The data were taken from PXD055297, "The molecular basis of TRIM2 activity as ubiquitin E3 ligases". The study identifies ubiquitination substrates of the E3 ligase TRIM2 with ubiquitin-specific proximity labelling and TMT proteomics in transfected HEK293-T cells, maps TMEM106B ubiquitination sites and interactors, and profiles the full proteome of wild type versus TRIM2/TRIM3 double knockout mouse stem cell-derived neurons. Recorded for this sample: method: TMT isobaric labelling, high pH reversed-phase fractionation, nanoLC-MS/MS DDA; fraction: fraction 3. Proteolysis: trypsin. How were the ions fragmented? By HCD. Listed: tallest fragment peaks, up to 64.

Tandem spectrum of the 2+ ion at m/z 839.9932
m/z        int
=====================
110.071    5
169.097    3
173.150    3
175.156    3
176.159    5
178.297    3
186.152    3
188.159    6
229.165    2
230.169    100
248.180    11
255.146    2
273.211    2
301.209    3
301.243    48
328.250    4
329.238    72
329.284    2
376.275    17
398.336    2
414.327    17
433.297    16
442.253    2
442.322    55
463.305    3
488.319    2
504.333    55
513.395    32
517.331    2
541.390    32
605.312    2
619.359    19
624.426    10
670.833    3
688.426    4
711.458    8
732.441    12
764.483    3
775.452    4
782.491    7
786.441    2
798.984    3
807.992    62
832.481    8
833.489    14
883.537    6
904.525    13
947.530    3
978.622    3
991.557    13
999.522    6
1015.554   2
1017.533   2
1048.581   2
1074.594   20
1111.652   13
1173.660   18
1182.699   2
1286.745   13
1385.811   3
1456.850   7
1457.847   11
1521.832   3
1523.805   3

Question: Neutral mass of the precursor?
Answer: Multiplying (m/z − 1.00728) by 2 gives a neutral mass of 1677.972 Da.

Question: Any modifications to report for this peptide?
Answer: Affirmative: a TMT 6/10/11-plex tag on the N-terminus, oxidation on M4 and a TMT 6/10/11-plex tag on K12.

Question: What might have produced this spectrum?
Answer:
  (+229.16)-VIVM(+15.99)SATLDAGK(+229.16)	99%

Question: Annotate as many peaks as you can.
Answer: 230.169 is cleaved tag, 301.243 is a1, 329.238 is b1, 376.275 is y1, 414.327 is a2, 433.297 is y2, 442.322 is b2, 504.333 is y3, 513.395 is a3, 541.390 is b3, 619.359 is y4, 624.426 is b4-CH4SO, 688.426 is b4, 711.458 is b5-CH4SO, 732.441 is y5, 775.452 is b5, 782.491 is b6-CH4SO, 807.992 is precursor-CH4SO^2+, 833.489 is y6, 883.537 is b7-CH4SO, 904.525 is y7, 947.530 is b7, 991.557 is y8, 1074.594 is y9-CH4SO, 1111.652 is b9-CH4SO, 1173.660 is y10-CH4SO, 1286.745 is y11-CH4SO

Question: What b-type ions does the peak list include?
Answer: b1, b2, b3, b4, b5 and b7.

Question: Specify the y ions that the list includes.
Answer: y1, y2, y3, y4, y5, y6, y7 and y8.